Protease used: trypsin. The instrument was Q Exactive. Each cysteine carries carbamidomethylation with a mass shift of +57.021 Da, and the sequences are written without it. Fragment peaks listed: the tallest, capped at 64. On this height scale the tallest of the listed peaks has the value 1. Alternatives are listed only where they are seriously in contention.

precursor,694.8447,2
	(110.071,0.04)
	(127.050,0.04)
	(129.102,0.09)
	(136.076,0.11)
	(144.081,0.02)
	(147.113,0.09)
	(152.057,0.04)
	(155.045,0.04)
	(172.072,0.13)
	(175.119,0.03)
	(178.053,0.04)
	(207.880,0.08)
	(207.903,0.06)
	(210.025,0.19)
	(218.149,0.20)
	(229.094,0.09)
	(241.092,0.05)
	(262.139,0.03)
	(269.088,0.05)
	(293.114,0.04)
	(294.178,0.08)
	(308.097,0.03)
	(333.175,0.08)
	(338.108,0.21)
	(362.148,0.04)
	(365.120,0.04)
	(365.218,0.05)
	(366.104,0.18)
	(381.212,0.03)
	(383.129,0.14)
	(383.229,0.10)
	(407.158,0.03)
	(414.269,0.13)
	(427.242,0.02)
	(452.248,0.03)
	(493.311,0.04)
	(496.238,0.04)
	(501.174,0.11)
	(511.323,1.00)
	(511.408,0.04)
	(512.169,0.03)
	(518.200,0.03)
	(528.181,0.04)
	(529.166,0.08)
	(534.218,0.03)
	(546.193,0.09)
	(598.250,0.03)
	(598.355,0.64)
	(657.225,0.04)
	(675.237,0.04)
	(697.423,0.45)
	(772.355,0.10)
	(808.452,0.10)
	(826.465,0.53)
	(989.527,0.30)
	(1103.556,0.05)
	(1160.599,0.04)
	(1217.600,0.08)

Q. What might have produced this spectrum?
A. GNGGNYEVSPPVAK 0.99

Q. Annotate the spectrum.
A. 511.323 y5; 598.355 y6; 826.465 y8; 697.423 y7; 989.527 y9; 218.149 y2; 383.129 b5-NH3; 414.269 y4; 172.072 b2; 136.076 immonium Y; 808.452 y8-H2O; 129.102 y1-H2O; 147.113 y1; 229.094 b3; 546.193 b6-NH3; 294.178 internal-PPV; 365.218 internal-PPVA; 269.088 b4-NH3; 675.237 b7-NH3; 155.045 b2-NH3; 1160.599 y11; 293.114 internal-YE; 381.212 internal-VSPP; 407.158 internal-NYE